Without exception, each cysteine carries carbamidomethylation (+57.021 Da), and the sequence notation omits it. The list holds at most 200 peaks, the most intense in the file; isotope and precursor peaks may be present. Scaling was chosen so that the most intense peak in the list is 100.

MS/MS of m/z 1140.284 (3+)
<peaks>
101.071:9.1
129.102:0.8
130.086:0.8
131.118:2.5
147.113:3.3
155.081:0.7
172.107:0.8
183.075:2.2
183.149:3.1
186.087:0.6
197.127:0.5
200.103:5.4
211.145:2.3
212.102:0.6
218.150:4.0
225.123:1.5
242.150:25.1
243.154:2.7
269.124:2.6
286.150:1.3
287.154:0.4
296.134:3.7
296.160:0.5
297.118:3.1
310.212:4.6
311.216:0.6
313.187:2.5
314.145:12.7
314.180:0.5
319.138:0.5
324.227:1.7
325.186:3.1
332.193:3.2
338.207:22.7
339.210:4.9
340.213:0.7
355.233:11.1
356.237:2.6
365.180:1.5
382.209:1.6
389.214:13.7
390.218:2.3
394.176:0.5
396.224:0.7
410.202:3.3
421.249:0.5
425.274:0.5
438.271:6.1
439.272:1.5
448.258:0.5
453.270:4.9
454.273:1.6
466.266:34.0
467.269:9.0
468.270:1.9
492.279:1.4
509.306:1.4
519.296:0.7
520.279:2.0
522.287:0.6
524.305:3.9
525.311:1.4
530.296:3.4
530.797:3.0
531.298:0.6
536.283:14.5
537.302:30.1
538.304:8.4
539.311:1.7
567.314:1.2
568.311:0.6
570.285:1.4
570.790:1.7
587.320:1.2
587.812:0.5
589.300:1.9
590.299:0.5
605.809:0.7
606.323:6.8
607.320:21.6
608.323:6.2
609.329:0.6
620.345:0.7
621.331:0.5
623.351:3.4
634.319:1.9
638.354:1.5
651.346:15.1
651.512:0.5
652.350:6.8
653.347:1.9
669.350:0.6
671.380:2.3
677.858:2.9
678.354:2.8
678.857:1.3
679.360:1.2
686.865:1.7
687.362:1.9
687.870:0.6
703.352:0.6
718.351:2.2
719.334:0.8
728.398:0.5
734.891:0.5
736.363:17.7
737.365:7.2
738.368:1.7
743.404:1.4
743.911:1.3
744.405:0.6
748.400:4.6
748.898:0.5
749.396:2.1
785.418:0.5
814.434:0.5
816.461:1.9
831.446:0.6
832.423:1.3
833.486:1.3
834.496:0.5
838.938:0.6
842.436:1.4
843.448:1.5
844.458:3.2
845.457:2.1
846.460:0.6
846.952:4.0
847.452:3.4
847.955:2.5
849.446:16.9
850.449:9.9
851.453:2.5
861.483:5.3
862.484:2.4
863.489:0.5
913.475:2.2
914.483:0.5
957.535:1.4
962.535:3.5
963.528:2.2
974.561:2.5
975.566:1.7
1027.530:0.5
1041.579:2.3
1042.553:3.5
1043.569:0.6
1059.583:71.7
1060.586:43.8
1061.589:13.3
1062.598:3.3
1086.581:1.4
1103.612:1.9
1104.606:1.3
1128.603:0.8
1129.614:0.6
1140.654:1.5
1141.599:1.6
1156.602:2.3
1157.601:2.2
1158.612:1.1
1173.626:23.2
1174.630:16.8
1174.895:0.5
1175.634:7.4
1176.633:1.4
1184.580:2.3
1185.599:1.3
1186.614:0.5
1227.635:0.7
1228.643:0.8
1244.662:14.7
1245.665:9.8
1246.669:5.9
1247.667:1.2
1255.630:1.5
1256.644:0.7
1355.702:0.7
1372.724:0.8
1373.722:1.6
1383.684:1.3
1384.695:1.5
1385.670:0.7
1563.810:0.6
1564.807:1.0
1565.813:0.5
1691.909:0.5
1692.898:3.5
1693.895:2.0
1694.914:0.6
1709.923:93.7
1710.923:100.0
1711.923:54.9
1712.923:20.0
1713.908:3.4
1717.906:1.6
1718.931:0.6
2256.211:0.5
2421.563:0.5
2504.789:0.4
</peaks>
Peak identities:
mz,ion
147.11,y1
218.15,y2
332.19,y3
389.21,y4
536.28,y5
607.32,y6
736.36,y7
849.45,y8
962.54,y9
1059.58,y10
530.30,y10^2
1173.63,y11
587.32,y11^2
728.40,b8
1691.91,b16
129.10,y1-H2O
130.09,y1-NH3
314.18,y3-H2O
718.35,y7-H2O
719.33,y7-NH3
832.42,y8-NH3
1041.58,y10-H2O
1042.55,y10-NH3
1156.60,y11-NH3
225.12,b2-H2O
453.27,b4-NH3
319.14,FGN internal
324.23,PLL internal
325.19,NPL internal
355.23,ILQ internal
438.27,NPLL internal
524.31,PLLEA internal
671.38,PLLEAF internal
101.07,imm(Q)
356.24,ILQ internal M+1
390.22,y4 M+1
439.27,NPLL internal M+1
454.27,b4-NH3 M+1
525.31,PLLEA internal M+1
530.80,y10^2 M+1
531.30,y10^2 M+2
608.32,y6 M+1
609.33,y6 M+2
737.37,y7 M+1
738.37,y7 M+2
850.45,y8 M+1
851.45,y8 M+2
1060.59,y10 M+1
1061.59,y10 M+2
1062.60,y10 M+3
1157.60,y11-NH3 M+1
1158.61,y11-NH3 M+2
1174.63,y11 M+1
1175.63,y11 M+2
1176.63,y11 M+3
Call: [Acetyl]-ISKVSGGGEKVQHVKDIILQSNPLLEAFGNAK (prob. 0.90)
PTMs: acetylation on the N-terminus
Chemical formula: C152H252N42O47
Bond coverage: 13 of 31
Protein match: Unconventional myosin-If (MYO1F, O00160)
Residues: 127-158
Organism: Homo sapiens
Precursor neutral mass: 3417.830 Da
Stretches of unproven order: I1-G8, E9-D16, I17-S21

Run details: Derived from Homo sapiens. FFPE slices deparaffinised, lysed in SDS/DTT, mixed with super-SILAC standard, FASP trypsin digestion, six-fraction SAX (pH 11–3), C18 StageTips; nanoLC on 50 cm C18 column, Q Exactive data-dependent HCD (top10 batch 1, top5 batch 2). Fragment ions were generated by HCD.